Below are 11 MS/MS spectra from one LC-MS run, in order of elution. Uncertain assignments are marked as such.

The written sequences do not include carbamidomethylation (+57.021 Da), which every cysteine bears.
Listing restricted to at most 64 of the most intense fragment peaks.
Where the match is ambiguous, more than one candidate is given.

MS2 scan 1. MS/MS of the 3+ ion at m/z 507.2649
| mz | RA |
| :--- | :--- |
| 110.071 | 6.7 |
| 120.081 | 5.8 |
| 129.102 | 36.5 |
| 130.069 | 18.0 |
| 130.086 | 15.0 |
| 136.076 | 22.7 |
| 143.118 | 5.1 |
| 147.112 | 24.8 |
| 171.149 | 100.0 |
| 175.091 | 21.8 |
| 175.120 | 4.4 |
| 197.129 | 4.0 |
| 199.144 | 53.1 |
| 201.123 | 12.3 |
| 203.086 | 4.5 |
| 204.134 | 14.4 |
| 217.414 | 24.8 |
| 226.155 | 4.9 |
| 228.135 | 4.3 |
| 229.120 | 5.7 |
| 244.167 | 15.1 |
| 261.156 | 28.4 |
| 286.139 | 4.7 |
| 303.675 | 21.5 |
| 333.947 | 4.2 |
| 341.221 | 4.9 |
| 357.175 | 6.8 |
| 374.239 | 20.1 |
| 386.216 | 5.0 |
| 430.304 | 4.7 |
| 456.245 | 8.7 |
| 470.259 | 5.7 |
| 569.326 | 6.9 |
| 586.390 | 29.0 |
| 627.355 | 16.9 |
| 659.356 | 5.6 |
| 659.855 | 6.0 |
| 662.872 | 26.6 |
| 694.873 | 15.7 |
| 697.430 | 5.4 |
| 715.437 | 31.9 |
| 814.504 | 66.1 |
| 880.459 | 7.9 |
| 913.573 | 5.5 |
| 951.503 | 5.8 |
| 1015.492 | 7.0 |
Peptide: MAGMRPIM(+15.99)LELGGK, 0.65; or MAGM(+15.99)RPIMLELGGK, 0.25
These differ only in where the modification sits.
Peak identities (first sequence): y1-H2O at 129.102, y1-NH3 at 130.086, y1 at 147.112, a2 at 175.091, b2 at 203.086, y2 at 204.134, y3 at 261.156, y4 at 374.239, y12-CH4SO++ at 627.355, y12++ at 659.356, y12++ isotope at 659.855, y13-CH4SO++ at 662.872, y13++ at 694.873
Looks chimeric with: VVVEGVAIVK, charge 2, m/z 506.82; its peaks: b2 at 199.144, y4 at 430.304, y6 at 586.390, y7 at 715.437, y8 at 814.504, y9 at 913.573

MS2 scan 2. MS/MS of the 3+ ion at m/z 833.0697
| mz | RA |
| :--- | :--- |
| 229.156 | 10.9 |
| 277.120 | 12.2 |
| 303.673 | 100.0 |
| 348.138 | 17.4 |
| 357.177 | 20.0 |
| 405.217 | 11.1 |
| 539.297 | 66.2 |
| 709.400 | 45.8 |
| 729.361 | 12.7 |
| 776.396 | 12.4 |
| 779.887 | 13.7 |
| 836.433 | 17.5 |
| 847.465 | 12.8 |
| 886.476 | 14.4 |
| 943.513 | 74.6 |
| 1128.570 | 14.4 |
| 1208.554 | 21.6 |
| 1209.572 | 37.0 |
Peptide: MSFETMVLTGSNAANPHGLPASHK, 0.90
Peak identities: int. FE at 277.120, b3-H2O at 348.138, y5 at 539.297, y7 at 709.400, y15++ at 729.361, y16++ at 779.887, y17++ at 836.433, y9 at 943.513, y11 at 1128.570

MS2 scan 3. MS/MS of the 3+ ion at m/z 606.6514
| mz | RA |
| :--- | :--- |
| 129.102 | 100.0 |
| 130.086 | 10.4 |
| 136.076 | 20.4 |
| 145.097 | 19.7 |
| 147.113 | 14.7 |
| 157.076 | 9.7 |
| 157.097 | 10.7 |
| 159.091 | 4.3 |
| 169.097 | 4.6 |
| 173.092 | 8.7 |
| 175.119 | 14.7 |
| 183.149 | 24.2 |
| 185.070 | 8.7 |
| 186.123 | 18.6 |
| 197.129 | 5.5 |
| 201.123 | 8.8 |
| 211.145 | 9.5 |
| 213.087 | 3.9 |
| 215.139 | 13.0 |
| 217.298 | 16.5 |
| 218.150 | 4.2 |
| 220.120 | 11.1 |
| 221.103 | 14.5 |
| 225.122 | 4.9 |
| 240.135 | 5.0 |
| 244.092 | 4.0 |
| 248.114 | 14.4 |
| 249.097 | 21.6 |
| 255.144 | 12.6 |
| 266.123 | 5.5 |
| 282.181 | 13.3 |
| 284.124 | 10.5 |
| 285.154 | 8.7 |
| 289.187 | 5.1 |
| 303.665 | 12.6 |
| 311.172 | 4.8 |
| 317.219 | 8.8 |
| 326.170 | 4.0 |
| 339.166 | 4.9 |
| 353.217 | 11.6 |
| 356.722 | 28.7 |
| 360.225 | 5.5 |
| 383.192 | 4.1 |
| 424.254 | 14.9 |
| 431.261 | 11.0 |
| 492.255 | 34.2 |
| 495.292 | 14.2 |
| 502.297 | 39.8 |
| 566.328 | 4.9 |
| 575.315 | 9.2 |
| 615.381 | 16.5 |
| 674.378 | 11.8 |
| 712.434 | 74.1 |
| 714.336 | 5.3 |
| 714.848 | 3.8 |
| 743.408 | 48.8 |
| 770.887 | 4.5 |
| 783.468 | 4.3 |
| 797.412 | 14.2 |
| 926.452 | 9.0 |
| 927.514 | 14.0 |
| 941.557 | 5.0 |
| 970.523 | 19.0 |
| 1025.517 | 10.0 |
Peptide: GVFSNESGLGSAPIAAAAAK, 0.99
Peak identities: a2 at 129.102, y1-NH3 at 130.086, y3++ at 145.097, y1 at 147.113, b2 at 157.097, int. AP at 169.097, int. PI-CO at 183.149, y2-NH3 at 201.123, int. PI at 211.145, y2 at 218.150, int. NE at 244.092, int. API at 282.181, int. AAAA at 285.154, y3 at 289.187, int. APIA at 353.217, y8++ at 356.722, y4 at 360.225, int. PIAAA at 424.254, y5 at 431.261, int. PIAAAA at 495.292, y6 at 502.297, y7 at 615.381, y8 at 712.434, y9 at 783.468

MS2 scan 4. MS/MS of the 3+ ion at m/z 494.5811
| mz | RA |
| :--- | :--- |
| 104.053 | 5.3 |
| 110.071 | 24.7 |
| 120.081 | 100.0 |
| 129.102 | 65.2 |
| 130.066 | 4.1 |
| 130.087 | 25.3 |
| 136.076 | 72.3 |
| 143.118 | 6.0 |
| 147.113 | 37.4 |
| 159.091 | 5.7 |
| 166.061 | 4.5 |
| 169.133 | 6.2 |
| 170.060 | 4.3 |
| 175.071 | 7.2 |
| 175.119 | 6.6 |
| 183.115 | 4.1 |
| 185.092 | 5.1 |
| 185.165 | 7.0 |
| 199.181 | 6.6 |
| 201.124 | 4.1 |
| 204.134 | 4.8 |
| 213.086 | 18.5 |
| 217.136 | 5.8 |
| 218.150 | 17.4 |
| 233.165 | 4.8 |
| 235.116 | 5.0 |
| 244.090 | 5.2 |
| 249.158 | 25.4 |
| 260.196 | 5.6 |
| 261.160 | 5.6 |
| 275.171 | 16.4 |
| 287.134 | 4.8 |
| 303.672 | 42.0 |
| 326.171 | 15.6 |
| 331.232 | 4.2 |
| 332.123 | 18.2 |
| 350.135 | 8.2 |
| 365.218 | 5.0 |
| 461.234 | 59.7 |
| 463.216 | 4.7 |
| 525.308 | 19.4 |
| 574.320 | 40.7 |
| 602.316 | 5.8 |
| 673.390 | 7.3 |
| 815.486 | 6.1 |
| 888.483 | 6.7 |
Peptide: DSFIMSGAVIGEGAK, 0.99
Peak identities: immonium M at 104.053, immonium F at 120.081, y1-H2O at 129.102, y1-NH3 at 130.087, y1 at 147.113, a2 at 175.071, y2-NH3 at 201.124, y2 at 218.150, int. FI-CO at 233.165, int. FI at 261.160, y3 at 275.171, b3-H2O at 332.123, b3 at 350.135, y5 at 461.234, b4 at 463.216, y6 at 574.320, y7 at 673.390, y10 at 888.483

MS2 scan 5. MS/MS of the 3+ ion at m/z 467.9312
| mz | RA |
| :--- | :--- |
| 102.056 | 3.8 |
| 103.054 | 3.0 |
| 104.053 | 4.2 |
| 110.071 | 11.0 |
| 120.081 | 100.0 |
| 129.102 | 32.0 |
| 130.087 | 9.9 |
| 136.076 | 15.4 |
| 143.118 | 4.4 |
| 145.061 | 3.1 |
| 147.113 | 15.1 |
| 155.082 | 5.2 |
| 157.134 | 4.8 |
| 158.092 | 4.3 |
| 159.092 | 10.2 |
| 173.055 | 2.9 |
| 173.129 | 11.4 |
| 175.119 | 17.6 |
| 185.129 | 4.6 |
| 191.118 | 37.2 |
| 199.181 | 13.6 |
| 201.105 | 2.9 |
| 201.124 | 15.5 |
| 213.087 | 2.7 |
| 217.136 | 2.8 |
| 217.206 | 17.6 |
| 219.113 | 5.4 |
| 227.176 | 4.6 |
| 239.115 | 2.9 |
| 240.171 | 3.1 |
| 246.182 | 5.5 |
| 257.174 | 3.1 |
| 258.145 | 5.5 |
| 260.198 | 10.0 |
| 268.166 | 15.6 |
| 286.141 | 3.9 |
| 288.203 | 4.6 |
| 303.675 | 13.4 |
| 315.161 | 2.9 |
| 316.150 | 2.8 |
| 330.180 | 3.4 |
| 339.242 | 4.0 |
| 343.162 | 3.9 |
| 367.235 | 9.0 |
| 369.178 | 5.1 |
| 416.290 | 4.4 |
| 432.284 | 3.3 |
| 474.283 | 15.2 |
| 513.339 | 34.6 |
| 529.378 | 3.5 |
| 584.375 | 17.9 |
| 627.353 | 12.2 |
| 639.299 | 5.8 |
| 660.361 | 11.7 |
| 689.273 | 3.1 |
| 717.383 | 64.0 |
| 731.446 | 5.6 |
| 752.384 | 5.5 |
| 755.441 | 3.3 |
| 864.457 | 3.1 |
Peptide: DGITVNAFAPGIVK, 0.99
Peak identities: immonium F at 120.081, y1-H2O at 129.102, y1-NH3 at 130.087, a2 at 145.061, y1 at 147.113, b2 at 173.055, y2 at 246.182, y5++ at 257.174, a3 at 258.145, int. PGI at 268.166, b3 at 286.141, int. PGIV at 367.235, b4-H2O at 369.178, y4 at 416.290, y5 at 513.339, y6 at 584.375, y7 at 731.446

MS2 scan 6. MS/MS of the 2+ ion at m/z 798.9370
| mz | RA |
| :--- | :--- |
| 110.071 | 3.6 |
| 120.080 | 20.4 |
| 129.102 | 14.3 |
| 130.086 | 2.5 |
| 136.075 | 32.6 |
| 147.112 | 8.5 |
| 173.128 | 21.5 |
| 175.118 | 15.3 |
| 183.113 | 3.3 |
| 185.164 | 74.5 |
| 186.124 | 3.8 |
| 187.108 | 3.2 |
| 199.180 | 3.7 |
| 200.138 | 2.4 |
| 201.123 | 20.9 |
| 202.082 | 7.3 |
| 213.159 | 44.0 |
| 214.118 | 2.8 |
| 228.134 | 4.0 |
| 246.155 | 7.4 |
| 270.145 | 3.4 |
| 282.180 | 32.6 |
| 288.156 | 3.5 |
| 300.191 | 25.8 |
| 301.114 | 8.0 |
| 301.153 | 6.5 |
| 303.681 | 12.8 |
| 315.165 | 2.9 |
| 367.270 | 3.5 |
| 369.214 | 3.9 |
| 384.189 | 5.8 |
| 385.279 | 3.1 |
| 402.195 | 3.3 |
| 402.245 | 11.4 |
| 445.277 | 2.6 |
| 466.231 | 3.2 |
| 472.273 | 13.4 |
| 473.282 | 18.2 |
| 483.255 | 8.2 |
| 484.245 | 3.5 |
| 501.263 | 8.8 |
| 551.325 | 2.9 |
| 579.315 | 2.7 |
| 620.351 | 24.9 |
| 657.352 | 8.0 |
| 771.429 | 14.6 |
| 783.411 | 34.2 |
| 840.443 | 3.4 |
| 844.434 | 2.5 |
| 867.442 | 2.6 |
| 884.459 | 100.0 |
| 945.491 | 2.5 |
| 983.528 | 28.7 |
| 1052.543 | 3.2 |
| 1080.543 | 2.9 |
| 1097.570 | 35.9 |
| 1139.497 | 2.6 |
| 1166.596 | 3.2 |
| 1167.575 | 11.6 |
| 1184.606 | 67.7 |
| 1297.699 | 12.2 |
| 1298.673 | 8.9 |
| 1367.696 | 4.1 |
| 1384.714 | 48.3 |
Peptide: LVSLSNVTYFAGVAR, 0.99
Peak identities: immonium F at 120.080, immonium Y at 136.075, int. SL-CO at 173.128, y1 at 175.118, int. SL-H2O at 183.113, a2 at 185.164, int. NV-CO at 186.124, int. VS at 187.108, int. SL at 201.123, int. SN at 202.082, b2 at 213.159, int. NV at 214.118, int. AGV at 228.134, y2 at 246.155, int. SLS-H2O at 270.145, b3-H2O at 282.180, int. SLS at 288.156, b3 at 300.191, int. LSN at 315.165, int. SLSN at 402.195, y4 at 402.245, y5 at 473.282, y6 at 620.351, y7 at 783.411, y8 at 884.459, y9 at 983.528, y10-NH3 at 1080.543, y10 at 1097.570, y11-H2O at 1166.596, y11-NH3 at 1167.575, y11 at 1184.606, y13-NH3 at 1367.696, y13 at 1384.714

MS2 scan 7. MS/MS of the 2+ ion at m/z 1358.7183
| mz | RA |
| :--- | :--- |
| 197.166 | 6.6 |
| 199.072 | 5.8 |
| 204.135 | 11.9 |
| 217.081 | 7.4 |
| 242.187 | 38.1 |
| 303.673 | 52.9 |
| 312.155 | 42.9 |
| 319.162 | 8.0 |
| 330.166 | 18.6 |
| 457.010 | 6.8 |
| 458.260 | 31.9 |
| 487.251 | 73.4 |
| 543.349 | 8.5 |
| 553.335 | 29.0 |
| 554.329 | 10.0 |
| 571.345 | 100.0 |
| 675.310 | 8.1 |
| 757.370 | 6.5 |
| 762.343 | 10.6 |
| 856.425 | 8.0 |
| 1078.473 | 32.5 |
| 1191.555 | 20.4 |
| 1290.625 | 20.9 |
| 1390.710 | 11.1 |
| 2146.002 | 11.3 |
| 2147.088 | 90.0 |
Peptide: DTLKIPSDVTSGIVVLSTQSGMPADGK, 0.90
Peak identities: b2-H2O at 199.072, y2 at 204.135, b2 at 217.081, int. LK at 242.187, b3-H2O at 312.155, y3 at 319.162, b3 at 330.166, b4 at 458.260, y5 at 487.251, a5 at 543.349, b5-H2O at 553.335, b5 at 571.345, y7 at 675.310, y8 at 762.343, y11 at 1078.473, y12 at 1191.555, y13 at 1290.625

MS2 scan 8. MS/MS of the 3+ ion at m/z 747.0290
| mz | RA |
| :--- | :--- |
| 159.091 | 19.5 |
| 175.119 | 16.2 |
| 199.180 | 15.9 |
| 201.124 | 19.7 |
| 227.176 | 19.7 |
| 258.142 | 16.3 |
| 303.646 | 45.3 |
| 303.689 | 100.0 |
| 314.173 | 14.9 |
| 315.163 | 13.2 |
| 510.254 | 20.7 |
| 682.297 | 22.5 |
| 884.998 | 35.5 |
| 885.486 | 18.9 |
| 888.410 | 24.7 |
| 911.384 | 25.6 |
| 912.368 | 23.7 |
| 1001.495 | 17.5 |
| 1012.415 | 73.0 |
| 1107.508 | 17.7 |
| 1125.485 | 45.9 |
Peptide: LDWDTSGLLILTNDGDFTDK, 0.90
Peak identities: immonium W at 159.091, int. LL-CO at 199.180, a2 at 201.124, int. LL at 227.176, int. SGL at 258.142, y4 at 510.254, y6 at 682.297, b8 at 888.410, y8 at 911.384, b9 at 1001.495, y9 at 1012.415, y10-H2O at 1107.508, y10 at 1125.485

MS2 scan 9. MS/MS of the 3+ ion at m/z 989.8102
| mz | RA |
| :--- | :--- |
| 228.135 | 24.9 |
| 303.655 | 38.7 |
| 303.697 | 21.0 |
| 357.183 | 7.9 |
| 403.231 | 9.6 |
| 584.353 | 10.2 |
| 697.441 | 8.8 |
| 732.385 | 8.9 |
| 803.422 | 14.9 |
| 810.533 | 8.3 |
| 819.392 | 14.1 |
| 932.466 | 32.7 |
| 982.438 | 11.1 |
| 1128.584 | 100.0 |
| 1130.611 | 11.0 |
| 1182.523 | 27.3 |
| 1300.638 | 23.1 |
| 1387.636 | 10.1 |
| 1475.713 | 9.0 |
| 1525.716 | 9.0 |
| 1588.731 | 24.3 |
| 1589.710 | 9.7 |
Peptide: NIEAEFSQFVTLNSSGDPVEASEILDR, 0.90
Peak identities: b2 at 228.135, b3 at 357.183, y3 at 403.231, y6 at 732.385, y7 at 803.422, y8 at 932.466, y10 at 1128.584, y12 at 1300.638, b13-H2O at 1475.713, y15 at 1588.731

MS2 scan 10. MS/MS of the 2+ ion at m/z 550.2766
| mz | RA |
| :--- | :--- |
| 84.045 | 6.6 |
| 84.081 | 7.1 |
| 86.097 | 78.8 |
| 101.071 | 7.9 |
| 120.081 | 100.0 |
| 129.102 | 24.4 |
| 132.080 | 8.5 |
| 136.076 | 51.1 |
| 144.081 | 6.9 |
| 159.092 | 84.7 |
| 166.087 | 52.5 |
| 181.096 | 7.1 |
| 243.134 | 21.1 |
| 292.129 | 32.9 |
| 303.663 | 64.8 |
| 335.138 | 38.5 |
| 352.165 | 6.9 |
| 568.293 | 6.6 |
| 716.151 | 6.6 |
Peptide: YQLELTWF, 0.90
Peak identities: immonium E-H2O at 84.045, immonium L/I at 86.097, immonium Q at 101.071, immonium F at 120.081, immonium Y at 136.076, immonium W at 159.092, y1 at 166.087, int. LE at 243.134, b2 at 292.129, y2 at 352.165

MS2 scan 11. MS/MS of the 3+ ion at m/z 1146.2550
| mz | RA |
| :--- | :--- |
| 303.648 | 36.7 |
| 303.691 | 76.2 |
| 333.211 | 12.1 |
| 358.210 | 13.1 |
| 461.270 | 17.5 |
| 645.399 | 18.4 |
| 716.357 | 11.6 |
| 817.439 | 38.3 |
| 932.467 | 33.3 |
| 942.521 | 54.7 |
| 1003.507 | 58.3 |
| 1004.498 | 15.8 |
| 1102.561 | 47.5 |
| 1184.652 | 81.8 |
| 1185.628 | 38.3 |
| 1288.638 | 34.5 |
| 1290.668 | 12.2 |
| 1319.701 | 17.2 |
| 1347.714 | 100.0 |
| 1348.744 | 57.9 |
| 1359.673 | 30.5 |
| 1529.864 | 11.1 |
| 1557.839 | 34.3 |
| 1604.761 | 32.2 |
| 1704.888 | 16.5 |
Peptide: TRITELLDIEYPIFQGGMAWVADGDLAGAVSK, 0.90
Peak identities: y3 at 333.211, int. PIF at 358.210, y5 at 461.270, y7 at 645.399, y9 at 817.439, y10 at 932.467, b8 at 942.521, y11 at 1003.507, y12 at 1102.561, b10 at 1184.652, y13 at 1288.638, b11 at 1347.714, y14 at 1359.673, b13 at 1557.839, y17 at 1604.761, b14 at 1704.888

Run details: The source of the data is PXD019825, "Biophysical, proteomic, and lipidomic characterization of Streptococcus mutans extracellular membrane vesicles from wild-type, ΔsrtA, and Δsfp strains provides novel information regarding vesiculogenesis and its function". Organism: Streptococcus mutans serotype C. The sample: material: cytoplasmic membrane; medium: Terleckyj defined medium; genotype: wild type. Cleaved with trypsin. Acquisition was done on Q Exactive HF.